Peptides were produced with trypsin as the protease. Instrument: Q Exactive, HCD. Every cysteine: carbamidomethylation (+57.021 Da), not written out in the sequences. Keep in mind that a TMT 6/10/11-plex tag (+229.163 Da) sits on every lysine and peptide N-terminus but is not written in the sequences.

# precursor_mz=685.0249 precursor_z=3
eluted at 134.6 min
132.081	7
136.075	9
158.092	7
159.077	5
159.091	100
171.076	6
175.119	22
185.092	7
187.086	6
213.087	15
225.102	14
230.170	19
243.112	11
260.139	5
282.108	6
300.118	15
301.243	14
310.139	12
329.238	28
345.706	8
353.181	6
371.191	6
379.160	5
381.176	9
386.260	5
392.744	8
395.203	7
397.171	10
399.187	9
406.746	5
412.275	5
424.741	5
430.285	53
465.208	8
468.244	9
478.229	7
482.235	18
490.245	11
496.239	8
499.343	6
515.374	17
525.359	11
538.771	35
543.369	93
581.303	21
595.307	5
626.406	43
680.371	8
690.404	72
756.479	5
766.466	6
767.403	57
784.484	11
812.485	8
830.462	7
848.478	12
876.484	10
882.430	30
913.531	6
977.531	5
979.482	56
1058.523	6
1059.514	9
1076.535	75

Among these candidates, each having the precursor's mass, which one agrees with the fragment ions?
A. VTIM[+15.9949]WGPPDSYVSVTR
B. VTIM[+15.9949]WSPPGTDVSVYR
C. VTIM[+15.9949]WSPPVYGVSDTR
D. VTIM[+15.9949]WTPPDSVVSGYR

Answer: D

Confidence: very strong
Assigned peaks: 136.075 [immonium Y]; 158.092 [y1-NH3]; 159.091 [immonium W]; 175.119 [y1]; 185.092 [PD-CO internal]; 213.087 [PD internal]; 230.170 [cleaved tag]; 282.108 [PDS-H2O internal]; 300.118 [PDS internal]; 301.243 [a1]; 310.139 [PPD internal]; 329.238 [b1]; 395.203 [y3]; 397.171 [PPDS internal]; 399.187 [PDSV internal]; 412.275 [b2-H2O]; 430.285 [b2]; 465.208 [y4-NH3]; 482.235 [y4]; 490.245 [y9^2]; 496.239 [PPDSV internal]; 515.374 [a3]; 525.359 [b3-H2O]; 538.771 [y10^2]; 543.369 [b3]; 581.303 [y5]; 595.307 [PPDSVV internal]; 626.406 [b4-CH4SO]; 680.371 [y6]; 690.404 [b4]; 767.403 [y7]; 812.485 [b5-CH4SO]; 876.484 [b5]; 882.430 [y8]; 913.531 [b6-CH4SO]; 977.531 [b6]; 979.482 [y9]; 1058.523 [y10-H2O]; 1059.514 [y10-NH3]; 1076.535 [y10]